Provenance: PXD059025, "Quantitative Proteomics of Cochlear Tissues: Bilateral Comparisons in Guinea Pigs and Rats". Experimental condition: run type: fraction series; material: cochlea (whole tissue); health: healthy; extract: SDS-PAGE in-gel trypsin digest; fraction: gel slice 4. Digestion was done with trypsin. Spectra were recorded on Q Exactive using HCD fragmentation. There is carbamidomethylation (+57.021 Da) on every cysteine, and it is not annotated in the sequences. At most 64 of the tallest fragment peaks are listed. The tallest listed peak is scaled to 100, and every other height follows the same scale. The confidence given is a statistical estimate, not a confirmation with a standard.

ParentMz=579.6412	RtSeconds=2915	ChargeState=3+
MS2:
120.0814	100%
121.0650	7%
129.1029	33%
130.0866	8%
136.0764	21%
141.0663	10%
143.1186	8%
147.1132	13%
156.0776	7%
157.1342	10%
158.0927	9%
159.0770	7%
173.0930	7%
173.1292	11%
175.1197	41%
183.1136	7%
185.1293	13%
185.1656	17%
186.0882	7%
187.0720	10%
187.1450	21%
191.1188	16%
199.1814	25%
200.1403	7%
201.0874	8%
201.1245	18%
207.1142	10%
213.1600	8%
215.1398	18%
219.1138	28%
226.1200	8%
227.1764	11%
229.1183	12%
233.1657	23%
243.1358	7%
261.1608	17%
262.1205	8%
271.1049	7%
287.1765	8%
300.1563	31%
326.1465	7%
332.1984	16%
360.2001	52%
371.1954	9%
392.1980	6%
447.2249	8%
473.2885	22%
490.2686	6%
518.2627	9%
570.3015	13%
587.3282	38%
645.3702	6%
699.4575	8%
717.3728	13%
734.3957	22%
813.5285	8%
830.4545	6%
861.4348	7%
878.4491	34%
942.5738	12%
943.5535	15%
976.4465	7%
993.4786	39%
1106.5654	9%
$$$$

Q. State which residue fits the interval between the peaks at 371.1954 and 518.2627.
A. The spacing of 147.0673 matches phenylalanine (F), whose residue mass is 147.0684.

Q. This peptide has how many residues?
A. A total of 16 residues.

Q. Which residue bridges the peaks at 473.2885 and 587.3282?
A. The gap is 114.0397, which matches asparagine (N), residue mass 114.0429.

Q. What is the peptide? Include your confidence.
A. ADIAFLIDGSFNIGQR
Confidence in the match: 0.99

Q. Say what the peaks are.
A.
175.1197 → y(1)
360.2001 → y(3)
473.2885 → y(4)
587.3282 → y(5)
734.3957 → y(6)
878.4491 → y(8)
993.4786 → y(9)
1106.5654 → y(10)
187.0720 → b(2)
300.1563 → b(3)
371.1954 → b(4)
518.2627 → b(5)
158.0927 → y(1)-NH3
570.3015 → y(5)-NH3
717.3728 → y(6)-NH3
976.4465 → y(9)-NH3
159.0770 → a(2)
490.2686 → a(5)
157.1342 → IA-CO internal
185.1293 → IA internal
186.0882 → GQ internal
191.1188 → AF-CO internal
199.1814 → LI-CO internal
201.1245 → DI-CO internal
219.1138 → AF internal
227.1764 → LI internal
229.1183 → DI internal
233.1657 → FL-CO internal
261.1608 → FL internal
262.1205 → FN internal
332.1984 → IAF internal
447.2249 → DIAF internal
120.0814 → imm F

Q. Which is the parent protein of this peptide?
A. Cochlin (COCH, P84552, Cavia porcellus), residues 164 to 179 (not unique: other genes encoding it, 1).